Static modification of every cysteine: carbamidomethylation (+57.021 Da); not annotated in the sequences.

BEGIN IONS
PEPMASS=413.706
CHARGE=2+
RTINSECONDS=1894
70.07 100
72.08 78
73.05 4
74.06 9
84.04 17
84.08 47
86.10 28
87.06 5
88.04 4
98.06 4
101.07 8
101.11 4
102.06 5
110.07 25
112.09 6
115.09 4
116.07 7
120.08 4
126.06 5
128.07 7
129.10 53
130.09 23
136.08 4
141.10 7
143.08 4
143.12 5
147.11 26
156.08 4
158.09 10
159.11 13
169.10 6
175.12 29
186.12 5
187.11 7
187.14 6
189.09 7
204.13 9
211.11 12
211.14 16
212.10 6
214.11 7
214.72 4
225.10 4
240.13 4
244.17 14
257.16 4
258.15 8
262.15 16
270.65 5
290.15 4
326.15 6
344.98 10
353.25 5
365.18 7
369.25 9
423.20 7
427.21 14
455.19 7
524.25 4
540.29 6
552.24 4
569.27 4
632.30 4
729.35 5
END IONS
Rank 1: PPNNEQK, probability 80%
Peak identities: {"y1": 147.11, "y5": 632.30, "y6": 729.35, "y6++": 365.18, "b4": 423.20, "b5": 552.24, "y1-H2O": 129.10, "y1-NH3": 130.09, "y2-H2O": 257.16, "y2-NH3": 258.15, "a5": 524.25, "internal PNN": 326.15, "internal PNNE": 455.19, "P immonium": 70.07, "E-H2O immonium": 84.04, "K-NH3 immonium": 84.08, "N immonium": 87.06, "Q immonium": 101.07, "K immonium": 101.11, "E immonium": 102.06}

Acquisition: The sample under study is from Staphylococcus aureus. The sample: strain: SA191REV (sequence type 239); material: cells; medium: LB. Proteolysis was carried out with trypsin. Note that the instrument was Q Exactive HF.